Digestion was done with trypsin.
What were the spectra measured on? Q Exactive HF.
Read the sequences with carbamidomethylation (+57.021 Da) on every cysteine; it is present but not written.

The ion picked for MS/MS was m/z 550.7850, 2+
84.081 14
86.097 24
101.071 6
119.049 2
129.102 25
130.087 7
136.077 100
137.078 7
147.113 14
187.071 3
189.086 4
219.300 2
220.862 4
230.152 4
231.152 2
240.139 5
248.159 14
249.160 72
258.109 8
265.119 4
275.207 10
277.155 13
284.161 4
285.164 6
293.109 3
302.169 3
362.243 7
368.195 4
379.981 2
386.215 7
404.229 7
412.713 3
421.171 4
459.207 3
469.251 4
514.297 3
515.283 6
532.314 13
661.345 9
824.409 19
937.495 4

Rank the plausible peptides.
YLYEQEKK
Probability: 0.99
Also possible: none

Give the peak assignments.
[(84.081, "immonium K-NH3"), (86.097, "immonium L/I"), (101.071, "immonium Q"), (129.102, "y1-H2O"), (130.087, "y1-NH3"), (136.077, "immonium Y"), (137.078, "immonium Y M+1"), (147.113, "y1"), (249.160, "a2"), (258.109, "internal-EQ"), (275.207, "y2"), (277.155, "b2"), (412.713, "y6++"), (421.171, "internal-YEQ"), (469.251, "y7++"), (514.297, "y4-H2O"), (515.283, "y4-NH3"), (532.314, "y4"), (661.345, "y5"), (824.409, "y6"), (937.495, "y7")]

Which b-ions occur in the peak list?
b2.

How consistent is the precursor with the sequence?
The calculated value is m/z 550.7848, and the resulting error is +0.4 ppm.

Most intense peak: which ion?
At m/z 136.077 the ion is immonium Y, which denotes the immonium ion of tyrosine.